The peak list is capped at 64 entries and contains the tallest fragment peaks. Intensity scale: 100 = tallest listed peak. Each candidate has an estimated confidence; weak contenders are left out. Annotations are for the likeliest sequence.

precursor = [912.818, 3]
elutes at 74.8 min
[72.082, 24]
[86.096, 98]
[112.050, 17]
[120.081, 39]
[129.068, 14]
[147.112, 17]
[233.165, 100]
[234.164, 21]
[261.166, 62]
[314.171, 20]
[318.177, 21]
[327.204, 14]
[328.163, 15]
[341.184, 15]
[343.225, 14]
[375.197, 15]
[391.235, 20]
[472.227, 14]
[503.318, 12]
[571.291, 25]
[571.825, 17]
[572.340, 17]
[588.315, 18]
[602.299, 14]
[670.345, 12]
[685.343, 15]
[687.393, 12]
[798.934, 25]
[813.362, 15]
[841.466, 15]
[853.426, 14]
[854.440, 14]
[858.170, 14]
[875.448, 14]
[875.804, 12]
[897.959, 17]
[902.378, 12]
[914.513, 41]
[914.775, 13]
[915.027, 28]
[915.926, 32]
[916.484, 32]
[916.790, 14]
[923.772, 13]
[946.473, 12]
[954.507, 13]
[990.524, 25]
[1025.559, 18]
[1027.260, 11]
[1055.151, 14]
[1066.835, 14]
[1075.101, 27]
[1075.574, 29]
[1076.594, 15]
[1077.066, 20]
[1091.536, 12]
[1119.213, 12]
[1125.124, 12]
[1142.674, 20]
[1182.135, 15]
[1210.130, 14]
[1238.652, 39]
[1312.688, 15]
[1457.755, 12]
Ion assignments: 147.112 is y1 | 503.318 is y5 | 571.825 is y11^2+ | 1457.755 is y14 | 854.440 is y16^2+ | 897.959 is y17^2+ | 954.507 is y18^2+ | 1025.559 is y20^2+ | 1210.130 is y24^2+ | 1238.652 is y25^2+ | 318.177 is b3 | 375.197 is b4 | 588.315 is b6 | 687.393 is b7 | 472.227 is b5-NH3 | 571.291 is b6-NH3 | 670.345 is b7-NH3 | 233.165 is a2 | 328.163 is int GGNV | 72.082 is immonium V | 86.096 is immonium L/I | 120.081 is immonium F
Assignment: IFGGNVVAAISHLGEEPSINDLIGSVK
Posterior probability: 90%
PTMs: none
Elemental formula: C122H198N32O39
Calculated monoisotopic mass: 2735.4494 Da
Matched intensity: 42%
Source protein: ATP synthase gamma chain (atpG, Q88BX3)
Residues: 128-154
Species: Pseudomonas putida
Observed mass: 2735.432 Da

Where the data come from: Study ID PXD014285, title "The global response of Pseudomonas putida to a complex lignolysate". Material from Pseudomonas putida KT2440 was analysed. Proteolysis: trypsin. These spectra were measured on 6550 iFunnel Q-TOF LC/MS.